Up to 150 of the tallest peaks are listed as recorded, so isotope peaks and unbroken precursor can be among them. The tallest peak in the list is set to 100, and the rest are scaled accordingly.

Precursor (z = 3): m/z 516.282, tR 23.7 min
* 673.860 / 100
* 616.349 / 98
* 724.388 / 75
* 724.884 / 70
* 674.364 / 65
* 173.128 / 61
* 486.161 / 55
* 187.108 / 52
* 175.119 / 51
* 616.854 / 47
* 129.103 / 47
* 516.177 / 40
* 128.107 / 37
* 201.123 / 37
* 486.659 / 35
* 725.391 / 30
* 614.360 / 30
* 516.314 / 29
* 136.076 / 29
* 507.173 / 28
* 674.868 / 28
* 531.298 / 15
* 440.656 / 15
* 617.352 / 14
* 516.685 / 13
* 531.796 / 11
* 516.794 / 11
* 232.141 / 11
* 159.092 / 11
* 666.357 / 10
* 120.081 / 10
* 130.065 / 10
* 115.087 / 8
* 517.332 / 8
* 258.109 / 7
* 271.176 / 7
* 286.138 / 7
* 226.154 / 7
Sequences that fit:
1) VTDGIYRQPASALR (fairly high, 90%)
Modifications: none; Chemical formula: C67H111N21O21; Cleavages seen: 6 of 13; From protein: HATPase superfamily protein (CCNA_01083, A0A0H3C7A1); Measured neutral mass: 1545.824 Da
Assigned peaks:
136.076 immonium Y
173.128 a2
175.119 y1
201.123 b2
271.176 y2-NH3
286.138 internal-DGI
531.298 y9^2+
531.796 y9^2+ isotope
614.360 y6
616.349 y11^2+
616.854 y11^2+ isotope
617.352 y11^2+ 2nd isotope
673.860 y12^2+
674.364 y12^2+ isotope
674.868 y12^2+ 2nd isotope
724.388 y13^2+
724.884 y13^2+ isotope
725.391 y13^2+ 2nd isotope

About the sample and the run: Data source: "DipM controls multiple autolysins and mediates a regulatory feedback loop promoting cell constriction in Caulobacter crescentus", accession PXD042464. The origin of the sample is Caulobacter vibrioides. Sample details: strain: NA1000 derivative; material: cells; extract: anti-FLAG co-immunoprecipitation after formaldehyde crosslinking. The proteins were cleaved with trypsin. Fragmentation: HCD; instrument: Q Exactive Plus.